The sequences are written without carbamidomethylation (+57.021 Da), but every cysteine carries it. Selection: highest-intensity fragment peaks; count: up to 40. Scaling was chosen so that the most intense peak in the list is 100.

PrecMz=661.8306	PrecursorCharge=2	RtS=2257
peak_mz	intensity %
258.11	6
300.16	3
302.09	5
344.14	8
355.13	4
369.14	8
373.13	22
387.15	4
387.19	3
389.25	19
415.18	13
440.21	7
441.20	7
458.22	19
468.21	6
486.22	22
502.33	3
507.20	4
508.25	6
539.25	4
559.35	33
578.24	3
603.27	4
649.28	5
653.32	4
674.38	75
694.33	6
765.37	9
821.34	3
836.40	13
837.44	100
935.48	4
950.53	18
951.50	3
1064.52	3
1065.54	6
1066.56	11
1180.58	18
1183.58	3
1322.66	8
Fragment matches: y3 +TLR at 389.25, y4 +I at 502.33, y5 +G at 559.35, y6 +D at 674.38, y7 +Y at 837.44, y8 +L at 950.53, y9 +D at 1065.54, y10 +D at 1180.58, b3 +AAD at 258.11, b4 +D at 373.13, b5 +L at 486.22, b6 +Y at 649.28, b8 +DG at 821.34, b4-H2O at 355.13, b5-H2O at 468.21, a5 at 458.22, precursor-NH3^2 at 653.32, precursor at 1322.66, int(DDL) at 344.14, int(DGIT) at 387.19, int(ADDL) at 415.18, int(DDLY) at 507.20
Top hit: AADDLYDGITLR
Certainty: confident, 99%
Modified residues: none
Chemical formula: C57H91N15O21
Precursor mass error: -3.6 ppm
Backbone bonds with an ion: 8 of 11
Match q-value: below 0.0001
Protein match: Bifunctional protein PutA (putA, A0A0H3C5Q1)
Residues: 429-440
Probable second peptide in the scan: EQEVAAWFGER, 2+, precursor 661.31. Ions: y4 at 508.25, y5 at 694.33, y6 at 765.37, y7 at 836.40, y8 at 935.48, y9 at 1064.52

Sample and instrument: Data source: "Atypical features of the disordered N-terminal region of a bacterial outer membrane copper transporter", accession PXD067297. Sample from Caulobacter vibrioides NA1000. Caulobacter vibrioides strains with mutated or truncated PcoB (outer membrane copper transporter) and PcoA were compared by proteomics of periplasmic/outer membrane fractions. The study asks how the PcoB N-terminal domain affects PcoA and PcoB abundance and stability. Conditions of this sample: strain: NA1000; medium: PYE. For digestion, trypsin was used. What were the spectra measured on? timsTOF Pro.